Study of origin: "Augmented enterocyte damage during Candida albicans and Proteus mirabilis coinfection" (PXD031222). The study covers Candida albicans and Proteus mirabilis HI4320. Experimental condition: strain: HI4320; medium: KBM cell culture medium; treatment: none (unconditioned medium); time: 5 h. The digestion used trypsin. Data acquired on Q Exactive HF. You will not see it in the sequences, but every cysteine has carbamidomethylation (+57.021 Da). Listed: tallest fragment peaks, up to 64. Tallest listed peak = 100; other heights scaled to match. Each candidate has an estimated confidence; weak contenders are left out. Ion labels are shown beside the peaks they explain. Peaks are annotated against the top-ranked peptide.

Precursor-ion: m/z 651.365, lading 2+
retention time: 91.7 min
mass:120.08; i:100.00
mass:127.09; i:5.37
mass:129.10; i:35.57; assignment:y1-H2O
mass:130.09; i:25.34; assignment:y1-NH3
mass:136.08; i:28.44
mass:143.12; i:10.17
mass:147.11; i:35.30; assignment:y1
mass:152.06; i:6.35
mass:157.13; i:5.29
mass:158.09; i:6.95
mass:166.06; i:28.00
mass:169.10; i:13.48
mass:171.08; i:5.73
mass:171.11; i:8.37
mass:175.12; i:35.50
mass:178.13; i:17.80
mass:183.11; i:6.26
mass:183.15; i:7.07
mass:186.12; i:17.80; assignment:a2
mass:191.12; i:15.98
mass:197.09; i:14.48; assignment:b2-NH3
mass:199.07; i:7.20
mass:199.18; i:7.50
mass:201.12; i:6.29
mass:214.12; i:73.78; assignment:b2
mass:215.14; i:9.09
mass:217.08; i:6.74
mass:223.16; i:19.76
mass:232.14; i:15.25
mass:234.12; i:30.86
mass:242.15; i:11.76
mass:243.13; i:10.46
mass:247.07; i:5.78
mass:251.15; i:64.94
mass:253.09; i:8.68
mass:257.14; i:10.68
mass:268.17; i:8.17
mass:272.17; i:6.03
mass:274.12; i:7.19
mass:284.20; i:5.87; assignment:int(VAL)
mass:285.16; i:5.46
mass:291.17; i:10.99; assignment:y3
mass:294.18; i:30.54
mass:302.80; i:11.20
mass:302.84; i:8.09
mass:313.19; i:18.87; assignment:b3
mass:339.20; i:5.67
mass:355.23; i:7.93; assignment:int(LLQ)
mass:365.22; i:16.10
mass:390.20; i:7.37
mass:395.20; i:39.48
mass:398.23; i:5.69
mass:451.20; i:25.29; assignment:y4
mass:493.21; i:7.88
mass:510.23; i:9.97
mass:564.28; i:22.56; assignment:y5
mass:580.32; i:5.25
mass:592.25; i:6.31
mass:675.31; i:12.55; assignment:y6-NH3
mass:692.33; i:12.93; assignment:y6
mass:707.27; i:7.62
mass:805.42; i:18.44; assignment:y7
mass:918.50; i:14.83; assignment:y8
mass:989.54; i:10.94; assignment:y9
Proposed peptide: VNVALLQLCSGK [0.99]
Mods: only the fixed ones
Elemental formula: C56H100N16O17S
Calculated monoisotopic mass: 1300.7173 Da
Explained intensity: 34%
From protein: Carbon-nitrogen hydrolase (PMI3637, B4EX36)
Taxon: Proteus mirabilis
Residues whose order the peaks leave open: V1-N2, S10-G11